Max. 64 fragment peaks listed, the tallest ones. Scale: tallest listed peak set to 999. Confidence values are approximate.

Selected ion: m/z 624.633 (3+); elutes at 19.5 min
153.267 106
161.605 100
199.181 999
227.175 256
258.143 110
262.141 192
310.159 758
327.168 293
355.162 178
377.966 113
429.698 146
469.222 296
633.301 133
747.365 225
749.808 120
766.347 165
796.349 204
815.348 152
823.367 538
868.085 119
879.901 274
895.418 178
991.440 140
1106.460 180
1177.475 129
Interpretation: IINK[+226.0776]ADDENNEKDK (90%)
Theoretical neutral mass: 1870.8731 Da
Cleavages seen: 8 of 13
Measured neutral mass: 1870.877 Da
Stretches of unproven order: D7-E8, N9-K12, D13-K14
Peak labels:
- y2, 262.141
- y6, 747.365
- y8, 991.440
- y9, 1106.460
- y10, 1177.475
- y11^2+, 766.347
- y12^2+, 823.367
- y13^2+, 879.901
- b2, 227.175
- y7-H2O^2+, 429.698
- a2, 199.181
- int(EK), 258.143
- int(NK[+226.0776]), 469.222

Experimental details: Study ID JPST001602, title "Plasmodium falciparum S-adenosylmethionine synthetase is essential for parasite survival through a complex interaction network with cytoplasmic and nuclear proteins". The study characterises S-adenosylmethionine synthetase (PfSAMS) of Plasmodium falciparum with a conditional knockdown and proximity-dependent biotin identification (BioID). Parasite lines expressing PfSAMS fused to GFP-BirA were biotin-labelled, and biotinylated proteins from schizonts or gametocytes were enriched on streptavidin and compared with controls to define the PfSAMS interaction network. Sample conditions: organism: Plasmodium falciparum; strain: NF54; extract: streptavidin pull-down of biotinylated proteins; method: nanoLC-MS/MS Orbitrap Exploris 480 DDA positive mode. Proteins were proteolysed with trypsin. Fragmented by HCD.